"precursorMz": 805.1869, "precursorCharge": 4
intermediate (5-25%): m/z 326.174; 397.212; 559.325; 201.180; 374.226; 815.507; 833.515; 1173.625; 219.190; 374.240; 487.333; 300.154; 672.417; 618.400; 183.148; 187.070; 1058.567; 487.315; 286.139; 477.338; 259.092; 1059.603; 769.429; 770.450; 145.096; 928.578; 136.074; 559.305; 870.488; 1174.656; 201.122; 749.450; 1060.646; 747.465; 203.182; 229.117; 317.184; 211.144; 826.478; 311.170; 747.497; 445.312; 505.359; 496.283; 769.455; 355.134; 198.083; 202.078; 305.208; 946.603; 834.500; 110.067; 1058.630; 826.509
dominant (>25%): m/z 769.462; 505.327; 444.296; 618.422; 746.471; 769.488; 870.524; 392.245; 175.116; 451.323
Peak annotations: 175.116: y1 | 183.148: int PL-28 | 187.070: int GE | 211.144: int PL | 229.117: int LD | 286.139: int LDG | 300.154: int GEL | 326.174: int PLD | 392.245: b1 | 397.212: int PLDA | 444.296: y4 | 477.338: a2 | 487.315: b2-18 | 505.327: b2 | 559.325: y5 | 618.422: b3 | 672.417: y6 | 746.471: b4 | 769.455: y7 | 815.507: b5-18 | 833.515: b5 | 870.488: y8 | 928.578: b6-18 | 946.603: b6 | 1058.567: y10 | 1060.646: b7
Top hit: [+304.2054]-SIIQSLNSNQGGELDALDGMTPLDAVVR - 0.99
Mods: an iTRAQ 8-plex tag on the N-terminus; Chemical formula: C129[13C]7H229N38[15N]O48S; Theoretical neutral mass: 3216.6603 Da; Share of listed intensity explained: 51%; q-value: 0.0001; Precursor neutral mass: 3216.718 Da; Order not fixed by the main ion series: S8-D18, G19-M20, A25-V27

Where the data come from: Biological source: Arachis hypogaea. Sample conditions: run type: fraction series; material: shell; extract: high-pH reversed-phase peptide fraction; itraq channels: mixed treatment conditions. Protease used: trypsin. Data were collected on TripleTOF 5600.